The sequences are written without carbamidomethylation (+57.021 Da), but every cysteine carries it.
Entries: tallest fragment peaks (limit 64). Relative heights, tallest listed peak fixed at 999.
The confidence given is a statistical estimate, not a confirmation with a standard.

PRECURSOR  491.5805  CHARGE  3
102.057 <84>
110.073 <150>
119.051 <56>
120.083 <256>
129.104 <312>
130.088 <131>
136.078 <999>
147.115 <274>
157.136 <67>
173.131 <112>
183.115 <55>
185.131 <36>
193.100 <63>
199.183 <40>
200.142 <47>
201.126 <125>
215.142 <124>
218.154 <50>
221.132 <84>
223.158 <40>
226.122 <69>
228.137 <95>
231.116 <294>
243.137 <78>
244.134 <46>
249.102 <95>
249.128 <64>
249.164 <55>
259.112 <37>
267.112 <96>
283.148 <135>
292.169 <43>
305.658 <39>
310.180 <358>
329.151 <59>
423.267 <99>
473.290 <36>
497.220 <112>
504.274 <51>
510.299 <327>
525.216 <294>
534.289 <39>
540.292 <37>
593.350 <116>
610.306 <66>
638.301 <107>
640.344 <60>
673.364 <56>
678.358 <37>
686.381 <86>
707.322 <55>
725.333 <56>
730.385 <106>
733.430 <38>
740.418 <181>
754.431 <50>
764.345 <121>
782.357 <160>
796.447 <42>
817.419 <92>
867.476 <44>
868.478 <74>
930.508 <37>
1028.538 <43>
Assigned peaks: 102.057 = a1, 110.073 = imm(H), 120.083 = imm(F), 129.104 = y1-H2O, 130.088 = y1-NH3, 136.078 = imm(Y), 147.115 = y1, 173.131 = int IS-CO, 183.115 = int IS-H2O, 201.126 = int IS, 249.102 = int EH-H2O, 249.128 = a2, 259.112 = b2-H2O, 267.112 = int EH, 292.169 = y2-H2O, 310.180 = y2, 423.267 = y3, 510.299 = y4, 525.216 = b4-H2O, 534.289 = y9++, 638.301 = b5-H2O, 673.364 = y5, 725.333 = b6-H2O, 730.385 = y6, 782.357 = b7-H2O, 817.419 = y7, 930.508 = y8
Best candidate: EFEHISGYSLYK (high)
Error: +14.5 ppm; Bond coverage: 9 of 11; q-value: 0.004; Protein: UPF0223 protein RAK27_16765 (RAK27_16765, A0AAW9K9N3)

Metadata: Digestion: trypsin. MS instrument: Q Exactive HF-X | fragmentation: HCD.